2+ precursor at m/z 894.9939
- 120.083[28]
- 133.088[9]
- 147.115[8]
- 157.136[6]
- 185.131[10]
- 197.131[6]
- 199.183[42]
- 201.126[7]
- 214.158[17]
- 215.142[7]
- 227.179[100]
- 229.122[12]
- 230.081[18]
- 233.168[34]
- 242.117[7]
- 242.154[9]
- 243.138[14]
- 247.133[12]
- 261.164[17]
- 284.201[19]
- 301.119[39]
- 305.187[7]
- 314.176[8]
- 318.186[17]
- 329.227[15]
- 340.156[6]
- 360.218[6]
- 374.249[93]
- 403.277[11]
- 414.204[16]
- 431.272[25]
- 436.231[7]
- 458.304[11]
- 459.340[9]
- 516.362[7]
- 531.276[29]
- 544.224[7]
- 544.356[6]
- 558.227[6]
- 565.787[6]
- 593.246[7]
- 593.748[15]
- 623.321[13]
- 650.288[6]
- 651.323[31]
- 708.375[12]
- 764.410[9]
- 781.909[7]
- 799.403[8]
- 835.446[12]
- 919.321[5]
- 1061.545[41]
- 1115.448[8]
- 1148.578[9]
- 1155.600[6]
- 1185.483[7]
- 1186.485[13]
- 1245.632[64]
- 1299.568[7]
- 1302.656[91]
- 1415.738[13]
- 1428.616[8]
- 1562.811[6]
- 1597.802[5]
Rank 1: LIFIGPSPEAISQMGTK
Assignment confidence: 99%
PTMs: none
Precursor error: +13.5 ppm
Cleavages seen: 12 of 16
Protein: Biotin carboxylase (accC, A0A2X0Q9Z0)
Protein positions: 100-116
Organism: Brochothrix thermosphacta
Observed mass: 1787.973 Da
Residues whose order the peaks leave open: P8-E9, S12-Q13, G15-T16
Interpreted peaks: b2 = 227.179, b3 = 374.249, y13 = 1302.656, y12 = 1245.632, a2 = 199.183, y10 = 1061.545, int IF-CO = 233.168, y6 = 651.323, y10(2+) = 531.276, immonium F = 120.083, int IFIG = 431.272, int FIG = 318.186, int IF = 261.164, y12(2+) = 623.321, y14 = 1415.738, y8 = 835.446, y14(2+) = 708.375, int AI = 185.131, y11 = 1148.578, y7 = 764.410, int EAI = 314.176, y1 = 147.115, a5 = 516.362, y3 = 305.187, y15(2+) = 781.909, y4 = 436.231, int GPS = 242.117, int IS = 201.126, y11-H2O(2+) = 565.787, y15 = 1562.811, int AI-CO = 157.136, b5 = 544.356
Likely also present: NDAIILNFANPDMVGHSGMVEPTIK/3 at m/z 895.13, with b2 = 230.081, b3 = 301.119, b4 = 414.204, y4 = 458.304, y11 = 1155.600, y15 = 1597.802

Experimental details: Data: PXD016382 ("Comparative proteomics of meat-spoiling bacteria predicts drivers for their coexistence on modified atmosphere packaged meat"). Sample conditions: material: bacterial cells; medium: meat simulation medium; time: exponential growth phase. Proteins were proteolysed with trypsin. The spectra come from Q Exactive HF-X, and fragmentation was by HCD.